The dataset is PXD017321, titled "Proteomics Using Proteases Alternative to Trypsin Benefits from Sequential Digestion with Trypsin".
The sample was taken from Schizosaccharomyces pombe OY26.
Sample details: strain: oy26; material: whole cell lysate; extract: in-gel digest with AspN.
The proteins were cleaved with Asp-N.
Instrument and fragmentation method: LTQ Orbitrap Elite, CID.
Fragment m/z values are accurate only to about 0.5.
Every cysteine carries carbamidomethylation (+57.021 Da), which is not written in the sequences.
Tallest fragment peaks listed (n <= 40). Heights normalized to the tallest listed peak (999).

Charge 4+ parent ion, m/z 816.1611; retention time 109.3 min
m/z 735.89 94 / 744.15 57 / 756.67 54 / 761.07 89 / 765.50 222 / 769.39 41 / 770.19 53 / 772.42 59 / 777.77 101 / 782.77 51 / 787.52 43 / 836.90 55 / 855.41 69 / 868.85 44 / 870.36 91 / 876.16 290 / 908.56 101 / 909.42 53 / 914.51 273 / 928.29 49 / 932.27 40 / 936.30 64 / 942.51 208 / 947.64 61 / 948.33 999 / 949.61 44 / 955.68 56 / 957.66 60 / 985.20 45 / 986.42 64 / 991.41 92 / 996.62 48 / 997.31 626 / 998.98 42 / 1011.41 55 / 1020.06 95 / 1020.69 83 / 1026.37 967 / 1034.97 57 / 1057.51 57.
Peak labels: 855.41 = y7+, 1057.51 = y9+, 876.16 = y23+++, 914.51 = y24+++, 997.31 = y26+++, 735.89 = b20+++
Putative IDs:
1. DASFTDPDAIVELSKKCTLLTTEIEHINT	0.90
Explained intensity: 25%
Bond coverage: 5 of 28
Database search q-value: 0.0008
Species: Schizosaccharomyces pombe
Measured neutral mass: 3260.615 Da
Order taken from the database: D1-S3, F4-T5, P7-L20, E23-T29